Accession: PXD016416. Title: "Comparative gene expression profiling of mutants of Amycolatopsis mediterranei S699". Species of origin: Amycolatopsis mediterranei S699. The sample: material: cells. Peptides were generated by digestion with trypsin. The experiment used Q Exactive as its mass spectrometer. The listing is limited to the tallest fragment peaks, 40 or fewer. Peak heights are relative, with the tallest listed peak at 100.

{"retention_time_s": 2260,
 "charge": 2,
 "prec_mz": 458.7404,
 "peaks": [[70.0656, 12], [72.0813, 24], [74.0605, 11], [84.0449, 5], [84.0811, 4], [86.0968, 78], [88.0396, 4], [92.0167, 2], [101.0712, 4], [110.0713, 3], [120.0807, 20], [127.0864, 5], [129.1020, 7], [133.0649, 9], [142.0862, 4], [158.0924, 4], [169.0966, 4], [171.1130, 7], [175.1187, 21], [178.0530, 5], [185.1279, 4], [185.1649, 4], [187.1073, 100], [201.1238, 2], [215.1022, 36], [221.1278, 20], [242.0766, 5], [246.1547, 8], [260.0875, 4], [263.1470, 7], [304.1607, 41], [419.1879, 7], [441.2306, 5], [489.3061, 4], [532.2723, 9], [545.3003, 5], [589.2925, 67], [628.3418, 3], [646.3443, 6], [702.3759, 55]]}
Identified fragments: 175.1187 (y1); 304.1607 (y2); 419.1879 (y3); 532.2723 (y4); 589.2925 (y5); 702.3759 (y6); 215.1022 (b2); 158.0924 (y1-NH3); 88.0396 (a1); 187.1073 (a2); 171.1130 (internal LG); 72.0813 (immonium V); 84.0449 (immonium E-H2O); 86.0968 (immonium L/I)
Best match: DVLGLDER [0.99]
Modified residues: none
Calculated mass: 915.4662 Da
Mass error: +0.1 ppm
Explained intensity: 73%
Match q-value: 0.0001
Measured neutral mass: 915.466 Da